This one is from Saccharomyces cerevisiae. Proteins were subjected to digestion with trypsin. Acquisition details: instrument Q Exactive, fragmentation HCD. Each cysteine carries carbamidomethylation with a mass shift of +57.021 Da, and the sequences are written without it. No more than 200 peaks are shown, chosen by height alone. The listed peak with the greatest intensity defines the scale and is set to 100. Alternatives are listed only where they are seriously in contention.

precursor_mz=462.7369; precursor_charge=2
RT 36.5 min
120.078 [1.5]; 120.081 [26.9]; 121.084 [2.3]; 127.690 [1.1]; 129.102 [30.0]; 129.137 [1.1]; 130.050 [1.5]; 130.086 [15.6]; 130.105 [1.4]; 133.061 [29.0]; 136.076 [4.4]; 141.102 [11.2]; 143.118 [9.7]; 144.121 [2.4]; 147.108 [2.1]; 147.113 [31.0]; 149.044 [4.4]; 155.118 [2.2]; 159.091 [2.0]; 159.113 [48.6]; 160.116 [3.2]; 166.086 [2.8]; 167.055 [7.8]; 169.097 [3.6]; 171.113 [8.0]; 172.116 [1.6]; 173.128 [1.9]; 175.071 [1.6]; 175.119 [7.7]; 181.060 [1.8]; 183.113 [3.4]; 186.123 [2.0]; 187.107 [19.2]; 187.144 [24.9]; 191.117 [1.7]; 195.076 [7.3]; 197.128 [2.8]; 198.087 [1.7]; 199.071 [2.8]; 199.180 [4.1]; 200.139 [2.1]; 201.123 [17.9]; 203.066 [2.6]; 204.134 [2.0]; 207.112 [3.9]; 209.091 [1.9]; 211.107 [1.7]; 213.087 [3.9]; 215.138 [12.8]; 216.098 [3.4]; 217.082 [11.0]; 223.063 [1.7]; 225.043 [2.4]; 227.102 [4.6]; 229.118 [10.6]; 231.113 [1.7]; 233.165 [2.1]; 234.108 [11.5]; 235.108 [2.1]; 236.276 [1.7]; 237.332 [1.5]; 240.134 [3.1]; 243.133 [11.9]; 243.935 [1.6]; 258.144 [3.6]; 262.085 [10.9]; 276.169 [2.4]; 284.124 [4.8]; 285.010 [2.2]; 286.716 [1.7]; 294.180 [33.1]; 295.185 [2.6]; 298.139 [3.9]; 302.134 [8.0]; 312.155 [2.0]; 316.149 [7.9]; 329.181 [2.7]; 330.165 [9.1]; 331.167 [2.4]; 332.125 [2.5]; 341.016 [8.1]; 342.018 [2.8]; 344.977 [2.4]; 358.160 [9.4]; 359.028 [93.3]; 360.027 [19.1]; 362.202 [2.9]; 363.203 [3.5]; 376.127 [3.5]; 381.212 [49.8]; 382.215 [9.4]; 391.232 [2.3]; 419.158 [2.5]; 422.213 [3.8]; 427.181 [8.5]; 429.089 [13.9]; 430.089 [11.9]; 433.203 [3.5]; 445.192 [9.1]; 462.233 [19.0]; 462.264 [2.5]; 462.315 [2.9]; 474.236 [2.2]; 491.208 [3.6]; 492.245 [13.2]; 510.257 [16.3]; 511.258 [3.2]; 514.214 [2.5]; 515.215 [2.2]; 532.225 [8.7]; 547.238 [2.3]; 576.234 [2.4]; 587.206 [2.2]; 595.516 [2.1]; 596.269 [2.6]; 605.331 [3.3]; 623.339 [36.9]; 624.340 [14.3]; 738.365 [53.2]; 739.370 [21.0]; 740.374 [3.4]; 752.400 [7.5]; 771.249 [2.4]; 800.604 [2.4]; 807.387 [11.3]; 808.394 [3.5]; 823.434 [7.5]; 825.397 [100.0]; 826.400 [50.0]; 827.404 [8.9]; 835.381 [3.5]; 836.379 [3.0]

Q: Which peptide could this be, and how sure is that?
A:
1) VSDLESFK (prob. 99%)

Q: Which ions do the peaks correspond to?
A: 147.113 = y1; 294.180 = y2; 381.212 = y3; 510.257 = y4; 623.339 = y5; 738.365 = y6; 825.397 = y7; 187.107 = b2; 302.134 = b3; 129.102 = y1-H2O; 130.086 = y1-NH3; 276.169 = y2-H2O; 363.203 = y3-H2O; 492.245 = y4-H2O; 605.331 = y5-H2O; 807.387 = y7-H2O; 169.097 = b2-H2O; 284.124 = b3-H2O; 159.113 = a2; 175.071 = internal SD-CO; 199.071 = internal ES-H2O; 201.123 = internal DL-CO; 203.066 = internal SD; 207.112 = internal SF-CO; 215.138 = internal LE-CO; 217.082 = internal ES; 229.118 = internal DL; 235.108 = internal SF; 243.133 = internal LE; 298.139 = internal SDL-H2O; 312.155 = internal LES-H2O; 316.149 = internal SDL; 330.165 = internal LES; 358.160 = internal DLE; 445.192 = internal SDLE; 120.081 = immonium F; 121.084 = immonium F M+1; 160.116 = a2 M+1; 295.185 = y2 M+1; 331.167 = internal LES M+1; 382.215 = y3 M+1; 511.258 = y4 M+1; 624.340 = y5 M+1; 739.370 = y6 M+1; 740.374 = y6 M+2; 808.394 = y7-H2O M+1; 826.400 = y7 M+1; 827.404 = y7 M+2

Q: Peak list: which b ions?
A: b2 and b3.

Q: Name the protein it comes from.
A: Alpha-1,3/1,6-mannosyltransferase ALG2 (ALG2, P43636), residues 294 to 301.

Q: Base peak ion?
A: The peak at m/z 825.397 is assigned to y7, which represents the last 7 residues (SDLESFK), charge 1+.

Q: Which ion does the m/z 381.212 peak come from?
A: Peak at m/z 381.212, assigned y3: the last 3 residues (SFK), charge 1+.